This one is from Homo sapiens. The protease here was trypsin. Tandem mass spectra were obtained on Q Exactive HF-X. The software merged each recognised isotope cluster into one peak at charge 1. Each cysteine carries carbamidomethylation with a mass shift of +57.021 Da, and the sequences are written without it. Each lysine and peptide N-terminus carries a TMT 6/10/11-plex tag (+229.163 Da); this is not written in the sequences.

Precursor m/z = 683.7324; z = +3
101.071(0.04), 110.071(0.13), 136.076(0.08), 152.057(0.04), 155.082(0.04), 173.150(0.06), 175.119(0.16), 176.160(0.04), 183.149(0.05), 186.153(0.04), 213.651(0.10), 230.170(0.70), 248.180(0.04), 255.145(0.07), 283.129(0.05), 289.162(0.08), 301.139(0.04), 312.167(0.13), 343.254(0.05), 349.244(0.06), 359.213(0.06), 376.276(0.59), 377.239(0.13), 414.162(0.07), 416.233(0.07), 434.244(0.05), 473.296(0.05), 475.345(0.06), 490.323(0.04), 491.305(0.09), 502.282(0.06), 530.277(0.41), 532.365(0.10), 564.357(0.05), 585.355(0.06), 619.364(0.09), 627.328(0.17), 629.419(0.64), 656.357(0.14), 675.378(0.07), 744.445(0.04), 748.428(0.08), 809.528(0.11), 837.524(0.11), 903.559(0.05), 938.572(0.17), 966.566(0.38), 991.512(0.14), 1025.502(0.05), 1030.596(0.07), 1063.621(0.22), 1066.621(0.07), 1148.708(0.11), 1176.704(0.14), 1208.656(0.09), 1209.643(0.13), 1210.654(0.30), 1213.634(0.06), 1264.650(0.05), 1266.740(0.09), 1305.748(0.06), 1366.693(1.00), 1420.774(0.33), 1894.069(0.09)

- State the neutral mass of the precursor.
  2048.175 Da, where the mass equals 3 times (m/z − 1.00728).

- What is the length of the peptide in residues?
  Peptide length = 12 residues.

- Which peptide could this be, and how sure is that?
  KSYEPLEDPGVK
Conf.: near certain

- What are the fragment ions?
  230.17 is tag ion, 629.42 is y4, 376.28 is y1, 966.57 is b4, 1420.77 is b8, 1063.62 is b5, 938.57 is a4, 1176.70 is b6, 809.53 is a3, 1148.71 is a6, 837.52 is b3, 532.37 is y3, 136.08 is Y immonium, 1305.75 is b7, 475.35 is y2, 744.45 is y5